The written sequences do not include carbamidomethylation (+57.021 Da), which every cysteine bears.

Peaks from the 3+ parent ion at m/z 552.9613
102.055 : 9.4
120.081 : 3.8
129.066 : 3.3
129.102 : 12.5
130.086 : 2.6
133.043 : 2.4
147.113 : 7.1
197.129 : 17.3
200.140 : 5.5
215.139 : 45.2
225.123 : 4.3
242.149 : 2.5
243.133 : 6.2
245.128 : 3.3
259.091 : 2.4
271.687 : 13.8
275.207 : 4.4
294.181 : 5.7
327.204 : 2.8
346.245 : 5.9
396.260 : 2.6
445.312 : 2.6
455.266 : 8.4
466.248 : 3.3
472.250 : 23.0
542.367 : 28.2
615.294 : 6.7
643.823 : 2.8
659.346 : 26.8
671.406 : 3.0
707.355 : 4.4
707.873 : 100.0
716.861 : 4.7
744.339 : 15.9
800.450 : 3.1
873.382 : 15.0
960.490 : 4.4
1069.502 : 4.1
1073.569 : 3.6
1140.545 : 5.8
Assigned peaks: 147.113: y1 +K; 275.207: y2 +K; 346.245: y3 +A; 445.312: y4 +V; 542.367: y5 +P; 271.687: y5²⁺; 671.406: y6 +E; 800.450: y7 +E; 960.490: y8 +C; 1073.569: y9 +I; 659.346: y11²⁺ +PF; 707.873: y12²⁺ +P; 472.250: y12³⁺; 243.133: b2 +EI; 129.102: y1-H2O; 130.086: y1-NH3; 327.204: y6-H2O²⁺; 225.123: b2-H2O; 102.055: a1; 215.139: a2; 197.129: int. PV; 200.140: int. AK; 245.128: int. PF; 259.091: int. EE; 396.260: int. PVAK; 455.266: int. IPPF; 615.294: int. PPFIC; 744.339: int. PPFICE; 120.081: immonium F; 133.043: immonium C(cam)
Possible peptides:
1) EIPPFICEEPVAKK - 99%
Formula: C76H121N17O22S
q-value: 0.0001

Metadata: Setup: Orbitrap Fusion ETD, HCD. Source: synthetic peptides.